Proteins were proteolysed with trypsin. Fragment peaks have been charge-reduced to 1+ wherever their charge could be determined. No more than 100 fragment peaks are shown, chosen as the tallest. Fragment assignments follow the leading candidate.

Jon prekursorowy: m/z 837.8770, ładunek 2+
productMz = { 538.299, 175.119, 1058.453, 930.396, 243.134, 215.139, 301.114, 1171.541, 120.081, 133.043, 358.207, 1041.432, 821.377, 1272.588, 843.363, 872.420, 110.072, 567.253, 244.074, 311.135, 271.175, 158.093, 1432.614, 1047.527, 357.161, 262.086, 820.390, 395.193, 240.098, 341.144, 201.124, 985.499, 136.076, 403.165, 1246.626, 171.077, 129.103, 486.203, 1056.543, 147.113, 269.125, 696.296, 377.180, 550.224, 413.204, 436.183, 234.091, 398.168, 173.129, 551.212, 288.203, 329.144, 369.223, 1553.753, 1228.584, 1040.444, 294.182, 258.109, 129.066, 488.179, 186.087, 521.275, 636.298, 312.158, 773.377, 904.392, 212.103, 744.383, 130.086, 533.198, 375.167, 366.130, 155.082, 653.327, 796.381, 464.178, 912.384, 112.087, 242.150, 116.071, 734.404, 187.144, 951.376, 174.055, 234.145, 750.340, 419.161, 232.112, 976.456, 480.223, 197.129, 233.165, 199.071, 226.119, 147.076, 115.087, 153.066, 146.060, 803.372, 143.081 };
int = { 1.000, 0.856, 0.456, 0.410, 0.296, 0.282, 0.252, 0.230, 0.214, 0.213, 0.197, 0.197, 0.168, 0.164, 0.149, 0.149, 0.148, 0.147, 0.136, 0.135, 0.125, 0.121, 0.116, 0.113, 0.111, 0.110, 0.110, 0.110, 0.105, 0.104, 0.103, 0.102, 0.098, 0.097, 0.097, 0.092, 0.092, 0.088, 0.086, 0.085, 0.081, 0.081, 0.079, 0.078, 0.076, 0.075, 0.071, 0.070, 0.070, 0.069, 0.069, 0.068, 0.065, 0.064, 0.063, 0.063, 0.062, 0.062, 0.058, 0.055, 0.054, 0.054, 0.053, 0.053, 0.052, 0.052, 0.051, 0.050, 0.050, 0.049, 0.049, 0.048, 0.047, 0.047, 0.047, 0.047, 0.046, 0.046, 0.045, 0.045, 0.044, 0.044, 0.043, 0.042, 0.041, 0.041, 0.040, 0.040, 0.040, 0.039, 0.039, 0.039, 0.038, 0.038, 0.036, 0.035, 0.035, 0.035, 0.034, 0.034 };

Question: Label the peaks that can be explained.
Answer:
175.12 y1
1058.45 y8
930.40 y7
243.13 b2
215.14 a2
1171.54 y9
120.08 imm. F
133.04 imm. C(cam)
1041.43 y8-NH3
1272.59 y10
843.36 y6
567.25 y4
158.09 y1-NH3
1432.61 y11
403.17 b3
486.20 b4-H2O
696.30 y5
377.18 y3
550.22 y4-NH3
1040.44 y8-H2O
375.17 a3
912.38 y7-H2O
112.09 imm. R-NH3

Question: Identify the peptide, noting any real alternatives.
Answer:
* LEC[Carbamidomethyl]TIQSFEW[Trp->Kynurenin]SDR, 90%

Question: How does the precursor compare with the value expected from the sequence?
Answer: The m/z should be 837.8750 in theory, so the error is +2.3 ppm.

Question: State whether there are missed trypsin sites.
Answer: Missed sites: 0.

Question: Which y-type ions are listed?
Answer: y1, y3, y4, y5, y6, y7, y8, y9, y10 and y11.